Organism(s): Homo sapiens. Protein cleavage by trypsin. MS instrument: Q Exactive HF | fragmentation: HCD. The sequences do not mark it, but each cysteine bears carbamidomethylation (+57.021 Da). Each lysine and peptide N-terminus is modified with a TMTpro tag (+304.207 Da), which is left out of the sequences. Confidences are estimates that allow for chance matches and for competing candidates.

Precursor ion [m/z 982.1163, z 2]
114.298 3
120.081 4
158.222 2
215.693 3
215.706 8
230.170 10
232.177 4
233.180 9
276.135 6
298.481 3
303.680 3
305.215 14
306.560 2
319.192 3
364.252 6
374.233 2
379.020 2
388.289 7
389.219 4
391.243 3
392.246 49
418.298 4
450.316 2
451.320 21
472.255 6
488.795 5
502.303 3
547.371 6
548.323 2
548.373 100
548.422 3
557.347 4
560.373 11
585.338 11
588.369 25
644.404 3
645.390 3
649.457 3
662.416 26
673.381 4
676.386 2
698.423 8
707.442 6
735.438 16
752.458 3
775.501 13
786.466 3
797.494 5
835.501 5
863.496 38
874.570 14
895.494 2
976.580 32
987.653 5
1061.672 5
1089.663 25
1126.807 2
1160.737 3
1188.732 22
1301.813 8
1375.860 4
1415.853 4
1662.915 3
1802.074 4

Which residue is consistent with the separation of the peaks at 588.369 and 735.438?
Difference 147.069, in line with phenylalanine (F) (residue mass 147.068).

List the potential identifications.
SPVFQLIVINPK
Confidence: secure

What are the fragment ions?
120.081 -> imm. F, 276.135 -> int(FQ), 305.215 -> tag ion, 364.252 -> a(1), 389.219 -> int(FQL), 392.246 -> b(1), 451.320 -> y(1), 472.255 -> int(PVFQ), 502.303 -> int(FQLI), 548.373 -> y(2), 560.373 -> a(3), 585.338 -> int(PVFQL), 588.369 -> b(3), 644.404 -> y(3)-H2O, 645.390 -> y(3)-NH3, 662.416 -> y(3), 698.423 -> int(PVFQLI), 707.442 -> a(4), 735.438 -> b(4), 775.501 -> y(4), 835.501 -> a(5), 863.496 -> b(5), 874.570 -> y(5), 976.580 -> b(6), 987.653 -> y(6), 1061.672 -> a(7), 1089.663 -> b(7), 1160.737 -> a(8), 1188.732 -> b(8), 1301.813 -> b(9), 1375.860 -> y(9), 1415.853 -> b(10)

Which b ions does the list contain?
b1, b3, b4, b5, b6, b7, b8, b9 and b10.

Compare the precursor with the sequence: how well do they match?
That is an error of +0.9 ppm, since the calculated m/z is 982.1154.

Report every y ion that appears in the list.
y1, y2, y3, y4, y5, y6 and y9.

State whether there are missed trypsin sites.
The peptide contains none.